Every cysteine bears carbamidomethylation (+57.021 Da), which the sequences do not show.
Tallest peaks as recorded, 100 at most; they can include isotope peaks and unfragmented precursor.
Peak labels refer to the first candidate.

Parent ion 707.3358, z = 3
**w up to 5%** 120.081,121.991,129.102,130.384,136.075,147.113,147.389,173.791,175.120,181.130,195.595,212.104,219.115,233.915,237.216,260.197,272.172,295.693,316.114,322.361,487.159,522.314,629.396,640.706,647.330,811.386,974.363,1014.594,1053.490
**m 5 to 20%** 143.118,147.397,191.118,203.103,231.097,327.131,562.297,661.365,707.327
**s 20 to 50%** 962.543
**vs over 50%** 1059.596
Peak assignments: 175.120 -> y1+ | 203.103 -> a2+ | 212.104 -> internal PN | 231.097 -> b2+ | 272.172 -> y2+ | 327.131 -> internal PND | 522.314 -> y4+ | 962.543 -> y8+ | 1059.596 -> y9+
First choice: TESQDSSPNDPPTEIHLPR
Posterior probability: 90%
PTMs: none | Elemental formula: C88H138N26O35 | Calculated monoisotopic mass: 2118.9818 Da | Explained intensity: 58%

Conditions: The study covers Spodoptera frugiperda and Trichoplusia ni. Sample conditions: strain: High Five; material: cells; extract: tryptic peptides, high pH reversed-phase prefractionated; method: MaxQuant Andromeda peak list, HCD FTMS. Enzyme: trypsin. Note that fragments of known charge are reported as if singly charged.